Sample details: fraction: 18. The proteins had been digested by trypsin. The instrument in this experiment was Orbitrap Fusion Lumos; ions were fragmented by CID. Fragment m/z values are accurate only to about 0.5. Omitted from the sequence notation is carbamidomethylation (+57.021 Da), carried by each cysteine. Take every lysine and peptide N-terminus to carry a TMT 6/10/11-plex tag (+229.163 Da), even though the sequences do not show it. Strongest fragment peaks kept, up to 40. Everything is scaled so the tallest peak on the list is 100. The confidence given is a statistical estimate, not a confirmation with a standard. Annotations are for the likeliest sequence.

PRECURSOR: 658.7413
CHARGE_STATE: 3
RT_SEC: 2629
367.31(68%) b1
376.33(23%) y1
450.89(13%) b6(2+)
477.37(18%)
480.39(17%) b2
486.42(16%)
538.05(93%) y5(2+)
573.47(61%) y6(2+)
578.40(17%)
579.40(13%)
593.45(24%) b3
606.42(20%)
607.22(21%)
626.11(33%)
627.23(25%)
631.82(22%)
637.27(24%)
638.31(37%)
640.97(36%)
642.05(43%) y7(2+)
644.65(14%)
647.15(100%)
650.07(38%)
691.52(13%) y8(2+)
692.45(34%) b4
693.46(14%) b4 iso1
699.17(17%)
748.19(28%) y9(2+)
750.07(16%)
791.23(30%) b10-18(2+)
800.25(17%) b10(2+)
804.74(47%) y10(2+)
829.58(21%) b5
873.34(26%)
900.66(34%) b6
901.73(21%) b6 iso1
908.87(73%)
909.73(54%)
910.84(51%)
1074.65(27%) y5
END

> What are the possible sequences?
HLLVHAPEDKK
ID confidence: very strong

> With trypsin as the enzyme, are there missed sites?
The peptide has 1, after K10.

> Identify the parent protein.
ATP-citrate synthase (ACLY, P53396), residues 168 to 178.

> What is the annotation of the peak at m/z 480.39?
Identity of m/z 480.39: b2 - the first 2 residues (HL), charge 1+.

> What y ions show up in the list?
y1, y5, y6, y7, y8, y9 and y10.